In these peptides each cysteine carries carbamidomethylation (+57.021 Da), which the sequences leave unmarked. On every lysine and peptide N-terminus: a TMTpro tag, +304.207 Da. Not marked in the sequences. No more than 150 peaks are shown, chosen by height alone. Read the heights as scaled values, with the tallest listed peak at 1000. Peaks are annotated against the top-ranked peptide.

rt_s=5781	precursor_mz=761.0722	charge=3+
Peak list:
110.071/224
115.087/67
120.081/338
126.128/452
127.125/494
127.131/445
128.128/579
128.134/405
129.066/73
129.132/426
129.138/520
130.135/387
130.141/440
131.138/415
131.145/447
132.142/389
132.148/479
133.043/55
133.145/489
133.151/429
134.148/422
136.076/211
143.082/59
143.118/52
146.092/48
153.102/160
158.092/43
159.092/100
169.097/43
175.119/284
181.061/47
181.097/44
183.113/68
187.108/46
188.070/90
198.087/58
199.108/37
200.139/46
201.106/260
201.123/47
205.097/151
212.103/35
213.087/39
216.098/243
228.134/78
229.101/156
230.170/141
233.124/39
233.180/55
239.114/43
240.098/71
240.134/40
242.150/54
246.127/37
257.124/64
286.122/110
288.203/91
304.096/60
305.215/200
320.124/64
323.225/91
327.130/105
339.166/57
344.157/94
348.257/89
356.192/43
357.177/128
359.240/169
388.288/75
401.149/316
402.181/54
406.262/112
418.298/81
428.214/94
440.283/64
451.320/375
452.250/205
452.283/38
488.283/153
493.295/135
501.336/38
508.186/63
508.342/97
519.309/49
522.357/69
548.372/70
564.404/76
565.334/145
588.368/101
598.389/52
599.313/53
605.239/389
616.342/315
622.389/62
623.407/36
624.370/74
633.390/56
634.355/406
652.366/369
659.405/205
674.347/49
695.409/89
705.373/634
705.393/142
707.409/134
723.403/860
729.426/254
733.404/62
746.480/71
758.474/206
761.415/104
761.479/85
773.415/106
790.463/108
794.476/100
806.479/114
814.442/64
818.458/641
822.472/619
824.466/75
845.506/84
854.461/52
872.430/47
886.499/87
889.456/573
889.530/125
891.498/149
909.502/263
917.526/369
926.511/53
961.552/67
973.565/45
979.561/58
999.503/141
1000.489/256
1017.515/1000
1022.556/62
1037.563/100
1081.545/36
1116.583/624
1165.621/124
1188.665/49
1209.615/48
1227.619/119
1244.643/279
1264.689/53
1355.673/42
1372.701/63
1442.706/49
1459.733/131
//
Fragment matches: y1 +R (175.119) | y2 +L (288.203) | y3 +A (359.240) | y4 +E (488.283) | y5 +Q (616.342) | y6 +I (729.426) | y7 +C (889.456) | y8 +Q (1017.515) | y9 +V (1116.583) | y10 +Q (1244.643) | y11 +Q (1372.701) | y12 +S (1459.733) | b1 +M(ox) (452.250) | b2 +L (565.334) | b3 +S (652.366) | b4 +A (723.403) | b5 +V (822.472) | b6 +S (909.502) | b7 +Q (1037.563) | b8 +Q (1165.621) | b9 +V (1264.689) | y1-NH3 (158.092) | y5-NH3 (599.313) | y7-NH3 (872.430) | y8-H2O (999.503) | y8-NH3 (1000.489) | y10-NH3 (1227.619) | y11-NH3 (1355.673) | y12-NH3 (1442.706) | b2-CH4SO (501.336) | b3-CH4SO (588.368) | b3-H2O (634.355) | b4-CH4SO (659.405) | b4-H2O (705.393) | b5-CH4SO (758.474) | b6-CH4SO (845.506) | b6-H2O (891.498) | b7-CH4SO (973.565) | a3 (624.370) | a4 (695.409) | a5 (794.476) | VS-H2O internal (169.097) | LS-H2O internal (183.113) | VS internal (187.108) | SQ-H2O internal (198.087) | QV-CO internal (200.139) | LS internal (201.123) | SQ internal (216.098) | QV internal (228.134) | IQ internal (242.150) | QQ internal (257.124) | SQQ internal (344.157) | QQV internal (356.192) | QCI internal (402.181) | imm. C(cam) (133.043) | cleaved tag (305.215) | tag reporter (126.128) | tag reporter (127.125) | tag reporter (127.131) | tag reporter (128.128) | tag reporter (128.134) | tag reporter (129.132) | tag reporter (129.138) | tag reporter (130.135) | tag reporter (130.141) | tag reporter (131.138) | tag reporter (131.145) | tag reporter (132.142) | tag reporter (132.148) | tag reporter (133.145) | tag reporter (133.151) | tag reporter (134.148)
Possible peptides:
1. M(ox)LSAVSQQVQCIQEALR | 99%
Intensity explained: 66%
Bond coverage: 16 of 16
Precursor neutral mass: 2280.195 Da
Stretches of unproven order: none

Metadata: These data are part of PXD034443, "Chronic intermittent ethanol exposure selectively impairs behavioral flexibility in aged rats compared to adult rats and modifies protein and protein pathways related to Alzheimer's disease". Species: Rattus norvegicus. The sample: material: hippocampus; time: young adult (8 weeks old at start); tmt mix: ethanol gavage and water gavage rats; fraction: 19. Proteins were cut into peptides with trypsin. Source instrument: Q Exactive HF.